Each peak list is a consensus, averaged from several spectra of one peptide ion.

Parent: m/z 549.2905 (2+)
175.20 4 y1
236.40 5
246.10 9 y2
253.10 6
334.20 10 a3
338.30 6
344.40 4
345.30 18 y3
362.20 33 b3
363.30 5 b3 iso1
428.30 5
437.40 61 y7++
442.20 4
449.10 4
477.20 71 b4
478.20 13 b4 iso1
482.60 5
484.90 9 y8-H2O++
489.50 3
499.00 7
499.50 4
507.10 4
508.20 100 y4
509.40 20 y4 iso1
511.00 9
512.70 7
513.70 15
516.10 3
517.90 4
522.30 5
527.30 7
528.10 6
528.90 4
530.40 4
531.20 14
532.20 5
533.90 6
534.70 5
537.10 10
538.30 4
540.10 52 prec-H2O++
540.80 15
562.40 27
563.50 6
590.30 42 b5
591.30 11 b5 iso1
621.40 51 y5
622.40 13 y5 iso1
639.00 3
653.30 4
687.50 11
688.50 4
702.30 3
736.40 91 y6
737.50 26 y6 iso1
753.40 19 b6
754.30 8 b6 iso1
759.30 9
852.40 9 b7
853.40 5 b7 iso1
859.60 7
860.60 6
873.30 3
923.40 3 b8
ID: Q(-17.03)IHDIYVAR, firm, 99%
Modified residues: cyclisation to pyroglutamate on Q1
Formula: C50H76N14O14
Monoisotopic mass: 1096.5665 Da
Explained intensity: 72%
Backbone bonds with an ion: 7 of 8
Source protein: Alkaline phosphatase (SPBC14F5.13c, O60109)
Residues whose order the peaks leave open: Q1-I2

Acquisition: In terms of species, the sample is from Schizosaccharomyces pombe. Peptides were fragmented with CID. Expect fragment mass errors of up to 0.5 m/z.